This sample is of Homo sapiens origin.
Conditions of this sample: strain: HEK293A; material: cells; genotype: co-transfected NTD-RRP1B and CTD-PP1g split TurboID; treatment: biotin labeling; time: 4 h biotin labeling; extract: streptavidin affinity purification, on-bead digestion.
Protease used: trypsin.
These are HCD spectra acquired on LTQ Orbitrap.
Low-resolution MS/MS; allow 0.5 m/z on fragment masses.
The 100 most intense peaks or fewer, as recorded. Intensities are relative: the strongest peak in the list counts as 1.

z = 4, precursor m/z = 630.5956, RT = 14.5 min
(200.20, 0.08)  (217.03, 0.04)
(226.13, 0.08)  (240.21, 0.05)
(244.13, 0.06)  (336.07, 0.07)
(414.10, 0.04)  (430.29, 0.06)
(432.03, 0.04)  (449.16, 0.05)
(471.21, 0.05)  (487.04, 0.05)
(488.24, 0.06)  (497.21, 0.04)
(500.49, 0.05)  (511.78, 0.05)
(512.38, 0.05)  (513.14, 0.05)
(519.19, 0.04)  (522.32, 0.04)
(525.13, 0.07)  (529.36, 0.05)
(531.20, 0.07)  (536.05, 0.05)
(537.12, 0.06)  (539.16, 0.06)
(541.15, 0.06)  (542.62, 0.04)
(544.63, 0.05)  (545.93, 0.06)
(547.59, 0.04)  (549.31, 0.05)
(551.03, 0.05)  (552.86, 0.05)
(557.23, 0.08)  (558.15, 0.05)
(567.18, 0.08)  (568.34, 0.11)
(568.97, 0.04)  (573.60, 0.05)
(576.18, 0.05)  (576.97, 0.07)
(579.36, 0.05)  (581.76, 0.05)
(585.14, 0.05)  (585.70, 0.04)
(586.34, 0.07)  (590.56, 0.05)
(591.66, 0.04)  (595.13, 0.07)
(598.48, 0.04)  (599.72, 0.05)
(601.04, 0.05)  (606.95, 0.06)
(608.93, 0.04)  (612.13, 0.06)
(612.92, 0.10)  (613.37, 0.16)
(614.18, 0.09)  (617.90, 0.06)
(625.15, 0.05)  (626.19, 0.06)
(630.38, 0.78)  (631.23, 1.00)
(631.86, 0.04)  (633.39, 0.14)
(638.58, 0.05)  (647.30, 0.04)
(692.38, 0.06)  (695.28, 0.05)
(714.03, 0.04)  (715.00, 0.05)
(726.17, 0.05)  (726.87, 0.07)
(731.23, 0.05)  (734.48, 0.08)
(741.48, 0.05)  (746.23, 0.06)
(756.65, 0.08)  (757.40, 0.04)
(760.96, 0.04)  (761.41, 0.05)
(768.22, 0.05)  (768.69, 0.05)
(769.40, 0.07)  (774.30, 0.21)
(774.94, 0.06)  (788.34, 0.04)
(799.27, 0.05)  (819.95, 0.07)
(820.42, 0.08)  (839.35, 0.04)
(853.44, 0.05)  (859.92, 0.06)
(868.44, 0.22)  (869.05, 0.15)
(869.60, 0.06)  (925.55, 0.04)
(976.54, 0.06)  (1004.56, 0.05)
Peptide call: AKSSTATHPPGPAVQLNKTPSSSKK
ID confidence: very high
Mods: none
Chemical formula: C108H183N33O36
Backbone bonds with an ion: 9 of 24
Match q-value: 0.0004
Protein match: Ribosomal RNA processing protein 1 homolog B (RRP1B, Q14684)
Protein positions: 659-683
Order taken from the database: A1-K2, S3-T7, P10-P12, A13-L16, N17-K18, P20-S21, S22-K25
Interpreted peaks: b_2 200.20 | y_4 449.16 | b_6-NH3 529.36 | b_12 2+ 567.18 | y_6 633.39 | b_7 647.30 | y_7 734.48 | y_23 3+ 774.30 | y_16 2+ 819.95 | y_17 2+ 868.44 | y_9 976.54